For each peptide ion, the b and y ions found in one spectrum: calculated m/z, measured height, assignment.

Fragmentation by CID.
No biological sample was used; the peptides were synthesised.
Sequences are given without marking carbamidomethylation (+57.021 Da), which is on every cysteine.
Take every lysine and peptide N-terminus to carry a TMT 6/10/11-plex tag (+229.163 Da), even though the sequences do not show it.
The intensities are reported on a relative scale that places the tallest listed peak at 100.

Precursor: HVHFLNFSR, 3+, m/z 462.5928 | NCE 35
* 302.182   100.0 [b3^2+]
* 636.346   78.0 [y5]
* 523.262   65.0 [y4]
* 783.415   65.0 [y6]
* 375.716   59.0 [b4^2+]
* 367.229   40.0 [b1]
* 466.298   30.0 [b2]
* 603.356   28.0 [b3]
* 432.258   24.0 [b5^2+]
* 489.280   15.0 [b6^2+]
* 409.219   11.0 [y3]
* 233.652   7.0 [b2^2+]
* 392.211   7.0 [y6^2+]
* 562.814   6.0 [b7^2+]
* 510.275   5.0 [y8^2+]
* 175.119   4.0 [y1]
* 262.151   3.0 [y2]
* 606.330   3.0 [b8^2+]
* 750.425   1.0 [b4]
* 920.474   1.0 [y7]

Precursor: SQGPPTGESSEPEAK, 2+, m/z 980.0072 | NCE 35
* 673.408   100.0 [y4]
* 1286.606   73.0 [b11]
* 447.313   29.0 [y2]
* 1457.732   23.0 [y12]
* 1514.754   23.0 [y13]
* 1512.702   21.0 [b13]
* 502.282   20.0 [b3]
* 1162.579   17.0 [y9]
* 729.370   16.0 [y12^2+]
* 445.261   14.0 [b2]
* 376.276   12.0 [y1]
* 797.435   11.0 [b6]
* 1157.564   10.0 [b10]
* 1583.739   10.0 [b14]
* 889.483   9.0 [y6]
* 1070.532   9.0 [b9]
* 1360.679   9.0 [y11]
* 802.451   8.0 [y5]
* 317.202   4.0 [b1]
* 599.335   4.0 [b4]
* 854.457   4.0 [b7]
* 1105.557   4.0 [y8]
* 1263.627   4.0 [y10]
* 983.500   3.0 [b8]
* 576.355   2.0 [y3]
* 696.388   2.0 [b5]
* 757.880   2.0 [y13^2+]
* 821.910   2.0 [y14^2+]
* 1642.812   2.0 [y14]

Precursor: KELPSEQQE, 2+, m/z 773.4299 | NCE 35
* 699.903   100.0 [b8^2+]
* 635.874   56.0 [b7^2+]
* 829.555   48.0 [b3]
* 717.305   43.0 [y6]
* 716.471   29.0 [b2]
* 830.389   29.0 [y7]
* 571.845   22.0 [b6^2+]
* 1142.682   14.0 [b6]
* 587.428   12.0 [b1]
* 1270.741   11.0 [b7]
* 507.323   6.0 [b5^2+]
* 1013.640   4.0 [b5]
* 463.807   3.0 [b4^2+]
* 404.178   2.0 [y3]
* 276.119   1.0 [y2]
* 620.252   1.0 [y5]
* 926.608   1.0 [b4]
* 959.432   1.0 [y8]

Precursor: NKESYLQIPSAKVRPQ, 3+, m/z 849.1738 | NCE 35
* 661.379   100.0 [b7^2+]
* 1111.678   88.0 [y8]
* 717.922   46.0 [b8^2+]
* 556.343   21.0 [y8^2+]
* 597.350   21.0 [b6^2+]
* 540.808   17.0 [b5^2+]
* 1193.693   12.0 [b6]
* 1321.752   9.0 [b7]
* 1434.836   9.0 [b8]
* 612.885   8.0 [y9^2+]
* 1224.763   7.0 [y9]
* 459.276   5.0 [b4^2+]
* 830.514   5.0 [b3]
* 1024.111   5.0 [b12^2+]
* 701.471   4.0 [b2]
* 1014.626   4.0 [y7]
* 1073.646   4.0 [b13^2+]
* 1080.609   4.0 [b5]
* 415.760   3.0 [b3^2+]
* 676.914   3.0 [y10^2+]
* 733.456   3.0 [y11^2+]
* 927.594   3.0 [y6]
* 1352.821   3.0 [y10]
* 814.988   2.0 [y12^2+]
* 856.557   2.0 [y5]
* 1101.654   2.0 [y15^2+]
* 1151.696   2.0 [b14^2+]
* 464.301   1.0 [y6^2+]
* 499.299   1.0 [y4]
* 766.448   1.0 [b9^2+]
* 809.964   1.0 [b10^2+]
* 858.504   1.0 [y13^2+]
* 917.546   1.0 [b4]
* 1200.223   1.0 [b15^2+]

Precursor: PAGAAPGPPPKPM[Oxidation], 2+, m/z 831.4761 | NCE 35
* 700.427   100.0 [b11^2+]
* 597.356   96.0 [b5]
* 1065.596   78.0 [y8]
* 526.319   32.0 [b4]
* 751.430   18.0 [b7]
* 911.522   14.0 [y6]
* 1136.634   10.0 [y9]
* 455.282   9.0 [b3]
* 668.368   8.0 [y12^2+]
* 814.469   7.0 [y5]
* 398.260   6.0 [b2]
* 717.417   6.0 [y4]
* 968.544   5.0 [y7]
* 1264.692   5.0 [y11]
* 1399.846   4.0 [b11]
* 848.483   3.0 [b8]
* 456.265   2.0 [y6^2+]
* 568.820   2.0 [y9^2+]
* 694.409   2.0 [b6]
* 748.953   2.0 [b12^2+]
* 1207.671   2.0 [y10]
* 1335.729   2.0 [y12]
* 263.106   1.0 [y2]
* 620.364   1.0 [y3]

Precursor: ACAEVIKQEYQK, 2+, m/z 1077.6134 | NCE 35
* 1281.757   100.0 [y6]
* 661.318   73.0 [b4]
* 924.499   69.0 [y5]
* 760.386   67.0 [b5]
* 1394.841   67.0 [y7]
* 927.513   63.0 [y11^2+]
* 667.398   59.0 [y3]
* 873.470   58.0 [b6]
* 1487.829   57.0 [b9]
* 1230.728   51.0 [b7]
* 1493.909   46.0 [y8]
* 1778.951   43.0 [b11]
* 747.458   41.0 [y8^2+]
* 1358.787   37.0 [b8]
* 796.440   34.0 [y4]
* 504.334   28.0 [y2]
* 1650.893   28.0 [b10]
* 376.276   25.0 [y1]
* 744.418   23.0 [b9^2+]
* 1622.952   22.0 [y9]
* 889.979   20.0 [b11^2+]
* 811.980   17.0 [y9^2+]
* 641.382   16.0 [y6^2+]
* 532.275   15.0 [b3]
* 461.238   14.0 [b2]
* 1854.020   14.0 [y11]
* 697.924   12.0 [y7^2+]
* 825.950   12.0 [b10^2+]
* 1693.989   12.0 [y10]
* 679.897   6.0 [b8^2+]
* 847.498   5.0 [y10^2+]
* 615.868   4.0 [b7^2+]
* 301.207   2.0 [b1]

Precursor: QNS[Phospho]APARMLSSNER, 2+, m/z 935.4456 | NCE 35
* 878.397   100.0 [b6]
* 1160.584   6.0 [y10]
* 1231.621   5.0 [y11]
* 848.390   4.0 [b13^2+]
* 807.360   3.0 [b5]
* 358.229   2.0 [b1]
* 472.272   2.0 [b2]
* 505.237   2.0 [y4]
* 592.269   2.0 [y5]
* 836.393   2.0 [y7]
* 1695.772   2.0 [b13]
* 699.813   1.0 [y12^2+]
* 705.353   1.0 [y6]
* 1278.623   1.0 [b9]

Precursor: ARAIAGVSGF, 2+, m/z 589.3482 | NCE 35
* 506.809   100.0 [b9^2+]
* 478.298   75.0 [b8^2+]
* 868.557   59.0 [b7]
* 434.782   40.0 [b7^2+]
* 385.248   27.0 [b6^2+]
* 769.488   22.0 [b6]
* 955.589   16.0 [b8]
* 310.140   15.0 [y3]
* 223.108   14.0 [y2]
* 641.430   12.0 [b4]
* 712.467   12.0 [b5]
* 1012.610   12.0 [b9]
* 356.737   10.0 [b5^2+]
* 537.267   7.0 [y6]
* 457.308   6.0 [b2]
* 528.346   6.0 [b3]
* 877.489   4.0 [y9]
* 166.086   3.0 [y1]
* 301.207   3.0 [b1]
* 466.230   3.0 [y5]
* 409.208   1.0 [y4]
* 650.351   1.0 [y7]
* 721.388   1.0 [y8]

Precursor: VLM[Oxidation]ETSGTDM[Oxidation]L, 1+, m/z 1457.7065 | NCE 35
* 1179.576   100.0 [b9]
* 1326.612   44.0 [b10]
* 1064.550   19.0 [b8]
* 906.480   16.0 [b6]
* 819.448   14.0 [b5]
* 718.401   13.0 [b4]
* 963.502   9.0 [b7]
* 1129.475   7.0 [y10]
* 589.358   5.0 [b3]
* 442.323   4.0 [b2]
* 1016.391   3.0 [y9]
* 639.265   2.0 [y6]
* 869.356   2.0 [y8]
* 740.313   1.0 [y7]

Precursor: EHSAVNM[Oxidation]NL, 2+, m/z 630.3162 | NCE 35
* 564.769   100.0 [b8^2+]
* 753.409   38.0 [b5]
* 507.223   36.0 [y4]
* 654.341   13.0 [b4]
* 867.452   11.0 [b6]
* 434.230   10.0 [b6^2+]
* 496.272   8.0 [b2]
* 583.304   7.0 [b3]
* 377.208   5.0 [b5^2+]
* 393.180   4.0 [y3]
* 606.292   4.0 [y5]
* 359.213   3.0 [b1]
* 764.361   3.0 [y7]
* 1014.488   3.0 [b7]
* 246.145   1.0 [y2]
* 327.674   1.0 [b4^2+]
* 677.329   1.0 [y6]
* 901.420   1.0 [y8]

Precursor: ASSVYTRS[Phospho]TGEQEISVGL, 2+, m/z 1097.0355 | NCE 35
* 1032.521   100.0 [y10]
* 953.443   19.0 [b15^2+]
* 994.552   19.0 [b7]
* 1002.977   18.0 [b16^2+]
* 909.927   15.0 [b14^2+]
* 931.473   15.0 [y9]
* 853.385   14.0 [b13^2+]
* 1031.488   13.0 [b17^2+]
* 574.340   7.0 [b4]
* 788.864   7.0 [b12^2+]
* 903.419   5.0 [y16^2+]
* 617.350   4.0 [y6]
* 724.835   4.0 [b11^2+]
* 728.838   4.0 [y13^2+]
* 838.451   3.0 [b6]
* 1448.662   3.0 [b11]
* 475.271   2.0 [b3]
* 859.904   2.0 [y15^2+]
* 874.452   2.0 [y8]
* 946.935   2.0 [y17^2+]
* 737.403   1.0 [b5]
* 810.369   1.0 [y14^2+]
* 1161.550   1.0 [b8]
* 1576.721   1.0 [b12]